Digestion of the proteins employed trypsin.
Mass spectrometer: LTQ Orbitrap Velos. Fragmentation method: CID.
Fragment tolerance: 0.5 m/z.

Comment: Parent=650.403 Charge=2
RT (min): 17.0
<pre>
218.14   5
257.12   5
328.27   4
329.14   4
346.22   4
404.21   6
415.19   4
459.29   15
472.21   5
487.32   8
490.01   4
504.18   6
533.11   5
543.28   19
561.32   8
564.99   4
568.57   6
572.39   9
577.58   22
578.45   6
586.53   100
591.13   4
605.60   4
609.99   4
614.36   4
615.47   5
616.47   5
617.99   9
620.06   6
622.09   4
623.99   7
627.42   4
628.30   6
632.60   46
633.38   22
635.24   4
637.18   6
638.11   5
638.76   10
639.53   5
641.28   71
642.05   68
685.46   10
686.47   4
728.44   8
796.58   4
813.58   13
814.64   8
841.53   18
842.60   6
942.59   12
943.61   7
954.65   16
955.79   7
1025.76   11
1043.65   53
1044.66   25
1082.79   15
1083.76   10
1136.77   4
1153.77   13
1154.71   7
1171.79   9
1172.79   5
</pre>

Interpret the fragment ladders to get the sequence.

Neutral precursor mass: 1298.791 Da, from m/z 650.403 at charge 2+.

Reading from the C-terminal end, the y series starts at water plus a proton (19.018):
y2 218.14: +199.12 = maybe A + K/Q; order not shown
y3 346.22: +128.08 = K/Q
y4 459.29: +113.07 = L/I
y5 572.39: +113.10 = L/I
y6 685.46: +113.07 = L/I
y7 813.58: +128.12 = K/Q
y8 942.59: +129.01 = E
y9 1043.65: +101.06 = T
y10 1171.79: +128.14 = K/Q
From the end of the y ladder to the whole peptide (MH+): 128.01 = K/Q

b ladder from the N-terminus, baseline proton = 1.007:
b2 257.12: +256.11 = possibly K/Q + K/Q
b4 487.32: +230.20 = maybe D + D, or E + T, or M + V; order not shown
b5 615.47: +128.15 = K/Q
b6 728.44: +112.97 = L/I
b7 841.53: +113.09 = L/I
b8 954.65: +113.12 = L/I
b9 1082.79: +128.14 = K/Q
b10 1153.77: +70.98 = A
MH+ less water exceeds the last b ion by 128.02, corresponding to K/Q

The sequence assigned to this spectrum is KKTEQLILQAK, and its computed mass is 1298.792 Da. Caveat: nothing in these steps tells L from I or K from Q.

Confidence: firm
Peak assignments:
  586.53 y_10++
  641.28 parent-H2O++
  1043.65 y_9+
  1044.66 y_9+ M+1
  577.58 b_10++ or y_10-H2O++
  841.53 b_7+
  954.65 b_8+
  459.29 y_4+
  1082.79 b_9+
  1153.77 b_10+
  813.58 y_7+
  942.59 y_8+
  1083.76 b_9+ M+1
  685.46 y_6+
  1171.79 y_10+
  572.39 y_5+
  487.32 b_4+
  728.44 b_6+
  814.64 y_7+ M+1
  943.61 y_8+ M+1
  955.79 b_8+ M+1
  842.60 b_7+ M+1
  1172.79 y_10+ M+1
  615.47 b_5+
  218.14 y_2+
  257.12 b_2+
  328.27 y_3-H2O+
  1136.77 b_10-NH3+
  686.47 y_6+ M+1
  796.58 y_7-NH3+
  346.22 y_3+